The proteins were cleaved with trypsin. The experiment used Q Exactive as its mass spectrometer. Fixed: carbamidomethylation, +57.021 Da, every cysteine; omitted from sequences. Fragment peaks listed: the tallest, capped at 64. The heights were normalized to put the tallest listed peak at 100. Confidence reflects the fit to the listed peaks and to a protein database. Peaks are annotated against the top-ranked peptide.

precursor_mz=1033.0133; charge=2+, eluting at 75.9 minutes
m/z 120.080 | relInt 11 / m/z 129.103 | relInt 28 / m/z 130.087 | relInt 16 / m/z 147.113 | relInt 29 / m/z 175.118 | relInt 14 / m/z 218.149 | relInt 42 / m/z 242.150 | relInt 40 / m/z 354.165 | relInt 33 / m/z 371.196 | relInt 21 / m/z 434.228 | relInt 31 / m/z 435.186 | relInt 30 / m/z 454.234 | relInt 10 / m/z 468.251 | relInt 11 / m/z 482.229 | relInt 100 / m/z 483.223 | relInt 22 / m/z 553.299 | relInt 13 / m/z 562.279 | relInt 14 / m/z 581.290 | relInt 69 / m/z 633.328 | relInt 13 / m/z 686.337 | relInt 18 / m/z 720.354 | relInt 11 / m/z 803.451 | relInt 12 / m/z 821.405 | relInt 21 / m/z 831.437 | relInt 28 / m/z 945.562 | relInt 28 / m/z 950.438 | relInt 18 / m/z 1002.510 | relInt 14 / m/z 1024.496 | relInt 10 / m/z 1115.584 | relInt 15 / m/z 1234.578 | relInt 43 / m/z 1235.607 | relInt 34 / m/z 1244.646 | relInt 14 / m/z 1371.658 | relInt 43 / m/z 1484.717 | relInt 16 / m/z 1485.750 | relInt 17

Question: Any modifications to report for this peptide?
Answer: Yes, the peptide bears cyclisation to pyroglutamate on the N-terminus.

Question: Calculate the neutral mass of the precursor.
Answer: (m/z − 1.00728) × 2 = 2064.012 Da.

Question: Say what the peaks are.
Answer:
y1 147.113
y2 218.149
y4 434.228
y5 562.279
y6 633.328
y7 720.354
y8 821.405
y9 950.438
y12 1234.578
y13 1371.658
y13^2+ 686.337
y14 1484.717
b3 354.165
b4 482.229
b5 581.290
b7 831.437
b9 1002.510
b10 1115.584
b11 1244.646
y1-18 129.103
y1-17 130.087
b14-18 1485.750
a4 454.234
a5 553.299
prec-17^2+ 1024.496
LQ internal 242.150
ELQ internal 371.196

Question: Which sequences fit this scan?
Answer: {"[-17.0265]-QELQVLHGNLETSAQSEAK": "99%"}

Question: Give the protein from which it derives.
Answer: Huntingtin interacting protein 1 (Hip1, A0ABK0LGQ7), residues 558 to 576.

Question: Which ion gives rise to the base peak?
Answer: The signal at m/z 482.229 is annotated b4: the first 4 residues (QELQ), charge 1+.

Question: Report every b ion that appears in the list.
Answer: b3, b4, b5, b7, b9, b10 and b11.

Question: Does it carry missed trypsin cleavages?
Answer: No, none.